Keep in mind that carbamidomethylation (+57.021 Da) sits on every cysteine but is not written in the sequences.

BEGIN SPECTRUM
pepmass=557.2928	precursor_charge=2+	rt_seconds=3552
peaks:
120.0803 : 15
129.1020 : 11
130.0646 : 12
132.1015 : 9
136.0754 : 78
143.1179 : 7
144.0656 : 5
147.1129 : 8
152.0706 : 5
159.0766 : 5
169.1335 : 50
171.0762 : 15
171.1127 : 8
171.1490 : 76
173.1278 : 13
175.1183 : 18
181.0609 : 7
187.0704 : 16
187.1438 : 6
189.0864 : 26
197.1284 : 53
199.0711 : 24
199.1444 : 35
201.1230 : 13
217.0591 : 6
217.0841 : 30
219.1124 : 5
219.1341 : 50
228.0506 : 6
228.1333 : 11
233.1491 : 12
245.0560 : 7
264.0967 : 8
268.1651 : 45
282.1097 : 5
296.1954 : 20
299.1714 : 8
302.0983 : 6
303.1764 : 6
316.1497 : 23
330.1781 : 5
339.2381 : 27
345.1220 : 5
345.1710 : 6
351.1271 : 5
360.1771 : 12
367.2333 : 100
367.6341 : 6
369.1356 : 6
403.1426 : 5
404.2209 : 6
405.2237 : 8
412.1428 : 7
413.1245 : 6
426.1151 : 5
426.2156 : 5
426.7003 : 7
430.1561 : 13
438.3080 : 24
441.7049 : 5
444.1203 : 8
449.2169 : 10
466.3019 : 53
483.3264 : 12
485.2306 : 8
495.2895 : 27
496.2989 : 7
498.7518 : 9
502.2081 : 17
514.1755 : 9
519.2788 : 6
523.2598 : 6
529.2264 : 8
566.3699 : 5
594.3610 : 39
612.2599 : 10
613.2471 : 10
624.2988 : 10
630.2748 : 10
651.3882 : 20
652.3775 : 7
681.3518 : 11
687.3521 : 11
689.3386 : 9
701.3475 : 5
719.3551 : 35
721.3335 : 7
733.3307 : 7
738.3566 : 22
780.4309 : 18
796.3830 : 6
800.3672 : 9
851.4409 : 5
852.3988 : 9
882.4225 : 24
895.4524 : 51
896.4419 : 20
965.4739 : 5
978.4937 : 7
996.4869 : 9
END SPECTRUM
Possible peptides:
* VPVAVQGEDTV (95%)
Modified residues: none; Intensity explained: 42%; Backbone bonds with an ion: 8 of 10; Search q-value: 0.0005; Source protein: Complement C3 (C3, P01024); Organism: Homo sapiens; Measured neutral mass: 1112.571 Da; Cleavage: one end was not made by the enzyme; Order not fixed by the main ion series: V1-P2, T10-V11
Ion assignments:
169.1335: a_2
197.1284: b_2
201.1230: y_2-18
219.1341: y_2
268.1651: internal PVA
296.1954: b_3
299.1714: internal AVQ
302.0983: internal GED
316.1497: y_3-18
339.2381: a_4
367.2333: b_4
403.1426: internal GEDT
430.1561: internal QGED
438.3080: a_5
466.3019: b_5
495.2895: internal PVAVQ
566.3699: a_6
594.3610: b_6
630.2748: y_6-18
651.3882: b_7
780.4309: b_8
895.4524: b_9
978.4937: b_10-18

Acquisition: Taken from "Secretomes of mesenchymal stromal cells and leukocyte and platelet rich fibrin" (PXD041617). The sample comes from Homo sapiens. Sample conditions: material: L-PRF conditioned medium; extract: conditioned medium, 3 kDa ultrafiltration. For digestion, trypsin was used. Note that the data were acquired on LTQ Orbitrap Elite with HCD fragmentation.